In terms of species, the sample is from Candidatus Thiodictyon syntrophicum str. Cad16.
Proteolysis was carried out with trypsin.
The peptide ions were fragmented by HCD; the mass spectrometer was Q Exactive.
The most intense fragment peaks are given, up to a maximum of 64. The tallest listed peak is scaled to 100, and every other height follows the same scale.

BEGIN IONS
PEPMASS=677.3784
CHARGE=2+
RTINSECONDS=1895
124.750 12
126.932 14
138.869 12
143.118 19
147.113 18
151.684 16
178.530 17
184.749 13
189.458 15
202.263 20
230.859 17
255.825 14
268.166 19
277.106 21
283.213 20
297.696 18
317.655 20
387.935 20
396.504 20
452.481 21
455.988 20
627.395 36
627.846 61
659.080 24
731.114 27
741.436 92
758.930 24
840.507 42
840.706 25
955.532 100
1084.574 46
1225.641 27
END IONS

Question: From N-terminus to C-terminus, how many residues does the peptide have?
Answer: Its length is 13 residues.

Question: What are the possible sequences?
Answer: VGIEDVNGRPAVK (secure)

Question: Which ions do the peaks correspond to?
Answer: y1 (147.113); internal PAV (268.166); y6 (627.395); y12++ (627.846); y7 (741.436); y8 (840.507); y9 (955.532); y10 (1084.574)

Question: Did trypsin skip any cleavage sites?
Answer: The peptide contains none.

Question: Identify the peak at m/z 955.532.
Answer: The ion observed at m/z 955.532 is y9. It represents the last 9 residues (DVNGRPAVK), charge 1+.

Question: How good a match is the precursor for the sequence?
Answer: Error in ppm: +0.8 (calculated m/z 677.3779).